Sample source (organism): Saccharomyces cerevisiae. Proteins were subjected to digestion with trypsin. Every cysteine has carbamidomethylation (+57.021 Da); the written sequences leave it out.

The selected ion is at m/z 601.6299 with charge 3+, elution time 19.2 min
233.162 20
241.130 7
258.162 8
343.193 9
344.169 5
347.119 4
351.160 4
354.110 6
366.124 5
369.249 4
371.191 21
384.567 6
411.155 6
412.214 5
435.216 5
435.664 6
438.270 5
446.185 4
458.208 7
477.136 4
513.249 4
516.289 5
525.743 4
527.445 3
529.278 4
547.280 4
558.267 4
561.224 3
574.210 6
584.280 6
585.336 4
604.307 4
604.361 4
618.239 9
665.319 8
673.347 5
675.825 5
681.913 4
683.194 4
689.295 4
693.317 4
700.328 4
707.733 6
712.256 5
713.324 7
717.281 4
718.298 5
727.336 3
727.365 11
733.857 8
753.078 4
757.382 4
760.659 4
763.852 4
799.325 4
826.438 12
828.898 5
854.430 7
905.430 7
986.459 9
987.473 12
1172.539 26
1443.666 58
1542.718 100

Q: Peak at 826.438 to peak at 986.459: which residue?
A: The two peaks differ by 160.021; this matches cysteine (C) with carbamidomethylation, residue mass 160.031.

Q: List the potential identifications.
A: FIVDGVWCVSDSYKK
Confidence in the match: 99%

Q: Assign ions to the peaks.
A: 438.270 [y3 +YKK] | 727.365 [y6 +SDS] | 826.438 [y7 +V] | 986.459 [y8 +C] | 1172.539 [y9 +W] | 1443.666 [y12 +DGV] | 1542.718 [y13 +V] | 828.898 [b14^2] | 713.324 [y12-18^2] | 233.162 [a2] | 347.119 [WC internal] | 366.124 [DSY internal] | 371.191 [VDGV internal] | 446.185 [VWC internal] | 458.208 [DGVW internal]

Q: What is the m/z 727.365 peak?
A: At m/z 727.365 the ion is y6, which denotes the last 6 residues (SDSYKK), charge 1+.

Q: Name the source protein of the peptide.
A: Cruciform DNA-recognizing protein 1 (CRP1, P38845), residues 62 to 76.